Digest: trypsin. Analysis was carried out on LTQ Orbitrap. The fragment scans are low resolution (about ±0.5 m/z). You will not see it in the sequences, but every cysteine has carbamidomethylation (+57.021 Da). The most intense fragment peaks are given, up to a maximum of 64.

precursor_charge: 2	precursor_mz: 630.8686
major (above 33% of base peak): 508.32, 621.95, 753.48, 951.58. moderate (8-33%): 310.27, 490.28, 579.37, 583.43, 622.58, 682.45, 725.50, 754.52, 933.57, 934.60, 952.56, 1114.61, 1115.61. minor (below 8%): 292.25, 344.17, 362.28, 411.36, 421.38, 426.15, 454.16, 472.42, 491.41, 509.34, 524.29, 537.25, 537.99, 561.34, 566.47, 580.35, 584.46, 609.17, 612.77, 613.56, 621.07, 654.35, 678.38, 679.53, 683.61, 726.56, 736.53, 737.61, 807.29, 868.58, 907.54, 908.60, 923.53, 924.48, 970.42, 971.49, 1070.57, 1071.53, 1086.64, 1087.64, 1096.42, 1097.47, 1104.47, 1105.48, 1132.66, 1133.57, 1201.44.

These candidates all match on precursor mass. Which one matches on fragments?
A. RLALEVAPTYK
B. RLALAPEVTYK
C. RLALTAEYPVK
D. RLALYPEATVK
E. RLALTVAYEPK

(A)

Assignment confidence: 0.99
Fragment annotation: y(2) = 310.27, y(3) = 411.36, y(4) = 508.32, y(5) = 579.37, y(6) = 678.38, b(5) = 583.43, b(6) = 682.45, b(7) = 753.48, b(9) = 951.58, b(10) = 1114.61, y(4)-H2O = 490.28, y(5)-H2O = 561.34, b(7)-NH3 = 736.53, b(9)-H2O = 933.57, a(7) = 725.50, precursor-H2O^2 = 621.95, y(4)-H2O+i = 491.41, y(4)+i = 509.34, y(5)+i = 580.35, b(5)+i = 584.46, y(6)+i = 679.53, b(6)+i = 683.61, b(7)-NH3+i = 737.61, b(7)+i = 754.52, b(9)+i = 952.56, b(10)+i = 1115.61